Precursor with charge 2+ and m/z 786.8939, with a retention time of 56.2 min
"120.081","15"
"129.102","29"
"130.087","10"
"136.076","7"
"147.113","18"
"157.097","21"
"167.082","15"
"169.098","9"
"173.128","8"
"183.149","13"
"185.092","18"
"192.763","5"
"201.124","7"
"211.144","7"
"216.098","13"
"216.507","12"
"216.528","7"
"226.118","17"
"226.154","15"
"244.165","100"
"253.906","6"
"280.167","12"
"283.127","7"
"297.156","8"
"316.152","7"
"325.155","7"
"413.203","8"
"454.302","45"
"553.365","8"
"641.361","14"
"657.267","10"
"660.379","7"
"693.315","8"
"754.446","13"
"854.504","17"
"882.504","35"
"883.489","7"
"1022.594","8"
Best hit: PSLDEDEFSVPLPK (confidence 99%)
Modified residues: none | Calculated monoisotopic mass: 1571.7719 Da | Backbone bonds with an ion: 7 of 13 | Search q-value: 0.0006 | Neutral mass: 1571.773 Da
Peak annotations: 147.113: y1+ | 244.165: y2+ | 454.302: y4+ | 553.365: y5+ | 185.092: b2+ | 413.203: b4+ | 657.267: b6+ | 129.102: y1-H2O+ | 130.087: y1-NH3+ | 226.154: y2-H2O+ | 167.082: b2-H2O+ | 280.167: b3-H2O+ | 157.097: a2+ | 173.128: int(SL-CO) | 183.149: int(PL-CO) | 201.124: int(SL) | 211.144: int(PL) | 316.152: int(SLD) | 120.081: F immonium

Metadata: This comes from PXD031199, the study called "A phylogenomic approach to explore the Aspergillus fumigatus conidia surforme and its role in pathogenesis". Protein digestion was performed with trypsin. Which instrument? Q Exactive HF.